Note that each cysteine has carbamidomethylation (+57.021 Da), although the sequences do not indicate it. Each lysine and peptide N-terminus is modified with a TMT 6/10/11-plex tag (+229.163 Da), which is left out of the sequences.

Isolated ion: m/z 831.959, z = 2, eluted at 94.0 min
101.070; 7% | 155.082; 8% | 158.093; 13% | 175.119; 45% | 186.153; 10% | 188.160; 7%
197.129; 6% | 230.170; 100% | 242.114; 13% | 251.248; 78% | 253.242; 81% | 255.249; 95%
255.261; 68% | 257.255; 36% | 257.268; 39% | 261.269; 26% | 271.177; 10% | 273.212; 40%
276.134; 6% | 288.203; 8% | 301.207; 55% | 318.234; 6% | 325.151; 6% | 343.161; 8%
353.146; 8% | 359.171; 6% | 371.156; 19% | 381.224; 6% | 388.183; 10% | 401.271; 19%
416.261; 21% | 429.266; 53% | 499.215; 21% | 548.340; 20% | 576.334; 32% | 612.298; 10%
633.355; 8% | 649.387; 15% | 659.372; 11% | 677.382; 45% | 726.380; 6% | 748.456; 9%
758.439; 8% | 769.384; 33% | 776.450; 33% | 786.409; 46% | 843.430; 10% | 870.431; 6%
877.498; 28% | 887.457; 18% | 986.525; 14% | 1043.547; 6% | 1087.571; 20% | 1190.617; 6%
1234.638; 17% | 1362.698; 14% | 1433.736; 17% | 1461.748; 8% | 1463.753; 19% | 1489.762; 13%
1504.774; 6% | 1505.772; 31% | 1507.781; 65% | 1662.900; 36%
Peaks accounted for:
- 175.119: y1 +R
- 288.203: y2 +I
- 416.261: y3 +Q
- 786.409: y7
- 887.457: y8 +T
- 986.525: y9 +V
- 1087.571: y10 +T
- 1234.638: y11 +F
- 1362.698: y12 +Q
- 301.207: b1 +A
- 429.266: b2 +Q
- 576.334: b3 +F
- 677.382: b4 +T
- 776.450: b5 +V
- 877.498: b6 +T
- 158.093: y1-NH3
- 271.177: y2-NH3
- 769.384: y7-NH3
- 870.431: y8-NH3
- 659.372: b4-H2O
- 758.439: b5-H2O
- 273.212: a1
- 401.271: a2
- 548.340: a3
- 649.387: a4
- 748.456: a5
- 1662.900: prec
- 242.114: int PGS
- 343.161: int TPGS
- 371.156: int PGSE
- 499.215: int PGSEQ
- 612.298: int PGSEQI
- 101.070: immonium Q
- 230.170: cleaved tag
Best candidate: AQFTVTPGSEQIR
Reliability: near certain
Modified residues: only the fixed ones | Chemical formula: C70[13C]4H120N19[15N]O23 | Share of listed intensity explained: 55% | Cleavages seen: 9 of 12 | Observed mass: 1661.903 Da

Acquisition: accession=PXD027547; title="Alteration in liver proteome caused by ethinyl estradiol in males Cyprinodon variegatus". The sample under study is from Cyprinodon variegatus. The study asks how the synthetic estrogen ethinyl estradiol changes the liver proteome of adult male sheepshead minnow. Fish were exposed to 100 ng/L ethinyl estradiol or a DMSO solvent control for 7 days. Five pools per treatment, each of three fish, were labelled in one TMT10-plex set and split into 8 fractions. Sample details: run type: fraction series; material: liver; sex: male; TMT mix: 5 ethinyl estradiol 100 ng/L pools and 5 solvent control (DMSO) pools; time: 7 days exposure. The peptides come from proteins digested with trypsin. Run on LTQ Orbitrap Elite.